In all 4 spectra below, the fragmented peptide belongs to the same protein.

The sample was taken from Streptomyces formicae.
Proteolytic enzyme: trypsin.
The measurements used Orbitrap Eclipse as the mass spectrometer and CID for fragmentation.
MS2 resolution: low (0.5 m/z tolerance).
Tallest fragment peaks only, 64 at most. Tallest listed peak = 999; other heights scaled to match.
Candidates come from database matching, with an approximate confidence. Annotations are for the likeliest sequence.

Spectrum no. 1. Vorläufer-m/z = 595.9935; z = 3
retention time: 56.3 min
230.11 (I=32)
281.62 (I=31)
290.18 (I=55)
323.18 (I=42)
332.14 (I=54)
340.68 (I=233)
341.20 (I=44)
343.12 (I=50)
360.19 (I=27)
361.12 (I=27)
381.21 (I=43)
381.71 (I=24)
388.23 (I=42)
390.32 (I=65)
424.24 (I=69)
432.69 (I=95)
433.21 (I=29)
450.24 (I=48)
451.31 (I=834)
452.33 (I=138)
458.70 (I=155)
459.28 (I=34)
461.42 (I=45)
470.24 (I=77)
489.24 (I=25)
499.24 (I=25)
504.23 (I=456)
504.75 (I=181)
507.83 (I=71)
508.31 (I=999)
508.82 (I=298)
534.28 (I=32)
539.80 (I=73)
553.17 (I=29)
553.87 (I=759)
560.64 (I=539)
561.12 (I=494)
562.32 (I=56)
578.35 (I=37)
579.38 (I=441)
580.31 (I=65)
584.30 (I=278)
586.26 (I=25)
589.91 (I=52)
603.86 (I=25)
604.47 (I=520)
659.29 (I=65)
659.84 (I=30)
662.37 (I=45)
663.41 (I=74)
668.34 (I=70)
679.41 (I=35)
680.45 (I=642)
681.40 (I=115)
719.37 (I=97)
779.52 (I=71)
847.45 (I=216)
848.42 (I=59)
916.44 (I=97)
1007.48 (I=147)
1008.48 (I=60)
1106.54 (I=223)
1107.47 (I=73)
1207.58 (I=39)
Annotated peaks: 451.31 y1, 579.38 y2, 290.18 y2²⁺, 680.45 y3, 340.68 y3²⁺, 779.52 y4, 390.32 y4²⁺, 470.24 y5²⁺, 534.28 y6²⁺, 719.37 b4, 847.45 b5, 424.24 b5²⁺, 1007.48 b6, 504.23 b6²⁺, 1106.54 b7, 553.87 b7²⁺, 1207.58 b8, 604.47 b8²⁺, 668.34 b9²⁺, 662.37 y3-H2O, 663.41 y3-NH3, 586.26 b3-H2O, 659.29 b9-H2O²⁺, 452.33 y1 M+1, 580.31 y2 M+1, 681.40 y3 M+1, 848.42 b5 M+1, 1008.48 b6 M+1, 1107.47 b7 M+1
Best hit: (+304.21)-ADLDQC(+57.02)VTQK(+304.21) [99%]

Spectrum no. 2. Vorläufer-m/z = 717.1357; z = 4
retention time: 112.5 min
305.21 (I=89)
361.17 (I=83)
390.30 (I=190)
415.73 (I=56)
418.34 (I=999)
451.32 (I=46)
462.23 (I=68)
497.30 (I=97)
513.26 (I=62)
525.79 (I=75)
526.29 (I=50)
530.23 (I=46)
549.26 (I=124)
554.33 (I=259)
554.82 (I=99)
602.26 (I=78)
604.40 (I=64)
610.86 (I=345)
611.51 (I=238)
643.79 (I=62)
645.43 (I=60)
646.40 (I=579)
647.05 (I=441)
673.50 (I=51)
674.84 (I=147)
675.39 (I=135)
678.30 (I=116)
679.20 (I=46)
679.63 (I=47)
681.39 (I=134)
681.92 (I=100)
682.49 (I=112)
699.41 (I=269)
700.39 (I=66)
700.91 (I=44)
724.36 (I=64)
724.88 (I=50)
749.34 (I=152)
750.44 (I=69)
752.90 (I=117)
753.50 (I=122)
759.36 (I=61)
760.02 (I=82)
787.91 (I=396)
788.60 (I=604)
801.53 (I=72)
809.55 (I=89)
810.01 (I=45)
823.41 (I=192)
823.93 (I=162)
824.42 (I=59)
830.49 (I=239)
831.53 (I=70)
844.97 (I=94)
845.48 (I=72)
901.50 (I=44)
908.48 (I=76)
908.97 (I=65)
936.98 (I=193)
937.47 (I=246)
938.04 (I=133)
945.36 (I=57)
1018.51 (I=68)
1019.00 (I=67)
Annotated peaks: 361.17 y3, 462.23 y4, 549.26 y5, 678.30 y6, 749.34 y7, 681.39 y13²⁺, 759.36 y15²⁺, 787.91 y16²⁺, 823.41 y17²⁺, 908.48 y19²⁺, 937.47 y20²⁺, 1018.51 y21²⁺, 418.34 b1, 830.49 b5, 554.33 b8²⁺, 610.86 b9²⁺, 646.40 b10²⁺, 752.90 b13²⁺, 809.55 b14²⁺, 844.97 b15²⁺, 901.50 b16²⁺, 699.41 b4-H2O, 390.30 a1, 497.30 b2-H2O or b6²⁺, 679.20 y6 M+1, 700.39 b4-H2O M+1, 831.53 b5 M+1
Best hit: (+304.21)-LPSDLYGGLAGVGLALDSLAESTGER [99%]

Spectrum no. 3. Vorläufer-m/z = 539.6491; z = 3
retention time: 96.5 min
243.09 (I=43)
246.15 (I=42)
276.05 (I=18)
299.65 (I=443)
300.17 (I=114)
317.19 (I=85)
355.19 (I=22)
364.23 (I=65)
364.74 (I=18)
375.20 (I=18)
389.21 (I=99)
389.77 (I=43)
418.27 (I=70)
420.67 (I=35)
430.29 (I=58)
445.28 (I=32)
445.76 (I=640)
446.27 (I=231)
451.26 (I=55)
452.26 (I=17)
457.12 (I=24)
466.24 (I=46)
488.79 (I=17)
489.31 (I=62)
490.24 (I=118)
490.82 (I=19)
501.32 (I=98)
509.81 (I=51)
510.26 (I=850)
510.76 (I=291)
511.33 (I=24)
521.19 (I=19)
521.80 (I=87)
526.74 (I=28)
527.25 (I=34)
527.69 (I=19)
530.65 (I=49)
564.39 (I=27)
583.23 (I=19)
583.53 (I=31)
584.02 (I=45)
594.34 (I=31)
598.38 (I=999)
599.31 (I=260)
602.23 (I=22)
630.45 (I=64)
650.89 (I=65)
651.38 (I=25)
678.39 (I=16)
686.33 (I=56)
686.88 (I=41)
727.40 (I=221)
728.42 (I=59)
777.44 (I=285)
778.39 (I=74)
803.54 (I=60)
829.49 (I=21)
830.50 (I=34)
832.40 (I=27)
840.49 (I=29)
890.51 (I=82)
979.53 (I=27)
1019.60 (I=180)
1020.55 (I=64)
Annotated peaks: 246.15 y2, 317.19 y3, 430.29 y4, 501.32 y5, 598.38 y6, 299.65 y6²⁺, 727.40 y7, 364.23 y7²⁺, 840.49 y8, 420.67 y8²⁺, 418.27 b1, 630.45 b3, 777.44 b4, 389.21 b4²⁺, 890.51 b5, 445.76 b5²⁺, 1019.60 b6, 510.26 b6²⁺, 594.34 b8²⁺, 650.89 b9²⁺, 599.31 y6 M+1, 728.42 y7 M+1, 778.39 b4 M+1, 1020.55 b6 M+1
Best hit: (+304.21)-LPDFLEPALAAR [99%]

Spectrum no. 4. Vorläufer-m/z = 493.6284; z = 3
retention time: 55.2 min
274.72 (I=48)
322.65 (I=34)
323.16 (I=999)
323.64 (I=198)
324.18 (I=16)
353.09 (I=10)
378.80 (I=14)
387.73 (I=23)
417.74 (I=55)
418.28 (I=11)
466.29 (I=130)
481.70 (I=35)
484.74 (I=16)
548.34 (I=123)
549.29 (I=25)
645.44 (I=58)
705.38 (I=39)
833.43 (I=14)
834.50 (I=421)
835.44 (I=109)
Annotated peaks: 548.34 y2, 274.72 y2²⁺, 645.44 y3, 323.16 y3²⁺, 387.73 y4²⁺, 418.28 b1, 705.38 b4, 834.50 b5, 417.74 b5²⁺, 466.29 b6²⁺, 549.29 y2 M+1, 835.44 b5 M+1
Best hit: (+304.21)-LASEEPPK(+304.21) [99%]

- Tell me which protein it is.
  non-specific serine/threonine protein kinase (KY5_2389c, A0A291Q7F2).

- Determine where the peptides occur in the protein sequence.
  LPDFLEPALAAR (215-226), LPSDLYGGLAGVGLALDSLAESTGER (653-678), LASEEPPK (695-702), ADLDQCVTQK (743-752).

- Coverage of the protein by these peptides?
  56 of 910 residues, which is 6%.